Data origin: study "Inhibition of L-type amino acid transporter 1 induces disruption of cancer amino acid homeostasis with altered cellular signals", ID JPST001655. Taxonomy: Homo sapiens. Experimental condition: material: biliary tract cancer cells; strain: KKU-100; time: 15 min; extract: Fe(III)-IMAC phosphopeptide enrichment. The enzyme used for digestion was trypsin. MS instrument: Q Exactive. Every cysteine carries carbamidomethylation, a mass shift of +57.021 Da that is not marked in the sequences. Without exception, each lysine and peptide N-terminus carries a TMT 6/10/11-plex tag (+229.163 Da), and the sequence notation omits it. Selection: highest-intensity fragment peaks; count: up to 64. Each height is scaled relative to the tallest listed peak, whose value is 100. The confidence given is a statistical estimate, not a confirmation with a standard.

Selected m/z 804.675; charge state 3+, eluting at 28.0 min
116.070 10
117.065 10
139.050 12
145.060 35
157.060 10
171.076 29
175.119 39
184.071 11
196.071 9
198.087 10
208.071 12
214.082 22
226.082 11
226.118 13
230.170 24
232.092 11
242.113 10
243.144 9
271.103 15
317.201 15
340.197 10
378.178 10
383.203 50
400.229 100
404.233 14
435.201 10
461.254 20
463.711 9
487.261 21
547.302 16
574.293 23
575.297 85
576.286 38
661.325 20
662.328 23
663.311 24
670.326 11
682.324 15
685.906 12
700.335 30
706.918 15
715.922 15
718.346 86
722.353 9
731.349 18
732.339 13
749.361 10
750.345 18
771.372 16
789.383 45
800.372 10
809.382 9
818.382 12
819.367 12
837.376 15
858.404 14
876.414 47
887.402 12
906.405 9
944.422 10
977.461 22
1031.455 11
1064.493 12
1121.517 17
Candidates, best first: {"SSGNSSSS[Phospho]GSGSGSTSAGSSSPGAR": "toss-up, 40%", "SSGNSSSSGS[Phospho]GSGSTSAGSSSPGAR": "long shot, 25%", "SSGNSSS[Phospho]SGSGSGSTSAGSSSPGAR": "long shot, 15%", "SSGNSSSSGSGS[Phospho]GSTSAGSSSPGAR": "long shot, 15%"}
Protein: Aspartyl/asparaginyl beta-hydroxylase (ASPH, Q12797); Species: Homo sapiens
Peak labels (best match): internal-SG-CO = 117.065, internal-SG = 145.060, y_1 = 175.119, internal-SGS-H2O = 214.082, internal-PGA = 226.118, whole tag = 230.170, internal-SGS = 232.092, internal-SPG = 242.113, b_1 = 317.201, y_4-NH3 = 383.203, y_4 = 400.229, b_2 = 404.233, b_3 = 461.254, y_5 = 487.261, a_4 = 547.302, y_6 = 574.293, b_4 = 575.297, y_7 = 661.325, b_5 = 662.328, y_8-H2O = 700.335, y_8 = 718.346, b_6-H2O = 731.349, b_6-NH3 = 732.339, b_6 = 749.361, y_9-H2O = 771.372, y_9 = 789.383, b_7-H2O = 818.382, b_7-NH3 = 819.367, y_10-H2O = 858.404, y_10 = 876.414, y_11 = 977.461, y_12 = 1064.493, y_13 = 1121.517